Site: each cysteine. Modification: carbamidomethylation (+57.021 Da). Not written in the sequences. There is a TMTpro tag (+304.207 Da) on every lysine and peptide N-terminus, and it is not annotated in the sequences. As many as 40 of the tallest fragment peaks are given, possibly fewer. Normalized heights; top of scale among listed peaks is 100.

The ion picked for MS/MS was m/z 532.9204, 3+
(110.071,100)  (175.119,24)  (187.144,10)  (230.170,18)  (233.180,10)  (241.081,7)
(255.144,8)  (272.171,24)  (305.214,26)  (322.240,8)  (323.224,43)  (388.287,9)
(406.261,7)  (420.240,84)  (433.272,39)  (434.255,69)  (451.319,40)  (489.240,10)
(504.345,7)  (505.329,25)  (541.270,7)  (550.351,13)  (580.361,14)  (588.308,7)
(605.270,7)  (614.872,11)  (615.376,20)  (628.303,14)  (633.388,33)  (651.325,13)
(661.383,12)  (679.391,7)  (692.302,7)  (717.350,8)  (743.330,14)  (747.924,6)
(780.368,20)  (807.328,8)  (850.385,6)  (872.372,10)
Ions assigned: y1 (175.12); y2-NH3 (255.14); y2 (272.17); whole tag (305.21); b1 (420.24); a2 (505.33); y5-CH4SO (541.27); y5 (605.27); y6-CH4SO (628.30); a3 (633.39); b3 (661.38); y6 (692.30); y7-CH4SO (743.33); y7 (807.33); y8-CH4SO (872.37)
Proposed peptides:
- DIQEDSGM[Oxidation]EPR (confidence 0.99)
Monoisotopic mass: 1595.7422 Da
Share of listed intensity explained: 38%
Backbone bonds with an ion: 7 of 10
From protein: CAAX prenyl protease 1 homolog (ZMPSTE24, O75844)
Position in protein: 293-303
Measured neutral mass: 1595.739 Da
Stretches of unproven order: I2-Q3, G7-E9

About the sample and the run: The sample under study is from Homo sapiens. Proteolytic enzyme: trypsin. How were the spectra acquired? On Orbitrap Exploris 480, using HCD.